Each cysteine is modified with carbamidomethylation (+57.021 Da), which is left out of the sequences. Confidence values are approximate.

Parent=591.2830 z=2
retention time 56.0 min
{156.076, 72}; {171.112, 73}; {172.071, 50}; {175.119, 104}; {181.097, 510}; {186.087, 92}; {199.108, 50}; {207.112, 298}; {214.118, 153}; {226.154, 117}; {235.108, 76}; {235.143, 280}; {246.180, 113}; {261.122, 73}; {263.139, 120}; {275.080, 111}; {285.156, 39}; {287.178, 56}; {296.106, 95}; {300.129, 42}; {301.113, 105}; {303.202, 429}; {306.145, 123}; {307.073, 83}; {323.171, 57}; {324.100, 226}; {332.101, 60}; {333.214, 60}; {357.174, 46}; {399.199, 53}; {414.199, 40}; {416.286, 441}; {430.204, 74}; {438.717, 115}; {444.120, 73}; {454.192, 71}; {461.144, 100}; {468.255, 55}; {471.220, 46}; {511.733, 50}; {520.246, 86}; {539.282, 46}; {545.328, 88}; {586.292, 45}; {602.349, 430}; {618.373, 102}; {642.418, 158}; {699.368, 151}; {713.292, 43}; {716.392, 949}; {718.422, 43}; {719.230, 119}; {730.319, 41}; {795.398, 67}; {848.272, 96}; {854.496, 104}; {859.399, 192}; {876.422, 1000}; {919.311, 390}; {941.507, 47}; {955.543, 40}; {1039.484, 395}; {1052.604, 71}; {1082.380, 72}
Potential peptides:
1. AAYCNGELGVK, 99%
Mods: only the fixed ones | Molecular formula: C50H80N14O17S | Theoretical neutral mass: 1180.5547 Da | Error: -2.7 ppm | Share of listed intensity explained: 62% | Bond coverage: 8 of 10 | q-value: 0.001 | Observed mass: 1180.551 Da | Peptide ends: one end was not made by the enzyme | Residues the ladder does not order: V10-K11
Fragment matches:
y2: 246.180
y3: 303.202
y4: 416.286
y5: 545.328
y6: 602.349
y7: 716.392
y8: 876.422
y8 2+: 438.717
y9: 1039.484
y9 2+: 520.246
b3: 306.145
y7-NH3: 699.368
y8-NH3: 859.399
y8-NH3 2+: 430.204
y9-NH3 2+: 511.733
int LG: 171.112
int NG: 172.071
int AY-CO: 207.112
int AY: 235.108
int CN: 275.080
int YC-CO: 296.106
int NGE: 301.113
int YC: 324.100
int CNG: 332.101
int GELG: 357.174
int NGEL: 414.199
int CNGE: 461.144

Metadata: Species listed for the study: Alteromonas macleodii and Ruegeria pomeroyi DSS-3. Experimental condition: strain: DSS-3; material: cells; medium: acetate. Proteolysis was carried out with trypsin. The peptides were measured on Orbitrap Fusion.